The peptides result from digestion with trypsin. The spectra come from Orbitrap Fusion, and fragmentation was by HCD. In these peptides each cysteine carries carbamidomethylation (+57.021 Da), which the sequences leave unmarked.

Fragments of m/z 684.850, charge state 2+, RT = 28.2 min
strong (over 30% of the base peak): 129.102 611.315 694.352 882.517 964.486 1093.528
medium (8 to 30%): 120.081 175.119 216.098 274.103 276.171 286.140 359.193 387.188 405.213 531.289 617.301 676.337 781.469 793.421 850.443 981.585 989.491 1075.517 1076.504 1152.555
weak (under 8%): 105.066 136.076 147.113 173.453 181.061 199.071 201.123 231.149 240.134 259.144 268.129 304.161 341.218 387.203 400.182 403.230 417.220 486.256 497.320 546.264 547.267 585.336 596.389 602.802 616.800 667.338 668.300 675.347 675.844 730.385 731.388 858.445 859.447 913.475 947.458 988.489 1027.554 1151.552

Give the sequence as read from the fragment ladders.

From precursor m/z 684.850 and charge 2+, the neutral mass comes to 1367.685 Da.

y series, C-terminal residue first, counted from water plus a proton (19.018):
y1 175.119: +156.101 = R
y2 304.161: +129.042 = E
y3 403.230: +99.069 = V
y4 531.289: +128.059 = Q
y5 694.352: +163.063 = Y
y6 793.421: +99.069 = V
y7 850.443: +57.022 = G
y8 964.486: +114.043 = N
y9 1093.528: +129.042 = E
Whole peptide (MH+) minus the last y ion: 275.16 = a gap consistent with F + K

With a proton (1.007) as the starting point, the b ladder from the N-terminus reads:
b2 276.171: +275.164 = a gap consistent with F + K
b3 405.213: +129.042 = E
b 675.347: +270.134 = a gap consistent with N + R

Partial sequence: [275.164]ENGVYQVER.

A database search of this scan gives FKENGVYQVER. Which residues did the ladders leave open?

FK accounts for the 275.164 gap (calc. 275.163).
Its calculated mass is 1367.683 Da, and the precursor gives 1367.685.

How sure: firm, 99%
Fragment assignments: 1093.53 -> y9, 964.49 -> y8, 694.35 -> y5, 611.32 -> y10 2+, 276.17 -> b2, 850.44 -> y7, 405.21 -> b3, 175.12 -> y1, 120.08 -> imm. F, 676.34 -> prec-NH3 2+, 1076.50 -> y9-NH3, 793.42 -> y6, 1075.52 -> y9-H2O, 531.29 -> y4, 136.08 -> imm. Y, 602.80 -> y10-NH3 2+, 675.84 -> prec-H2O 2+, 403.23 -> y3, 304.16 -> y2, 387.20 -> b3-H2O, 547.27 -> y9 2+, 259.14 -> b2-NH3, 947.46 -> y8-NH3, 675.35 -> b6, 400.18 -> internal-ENGV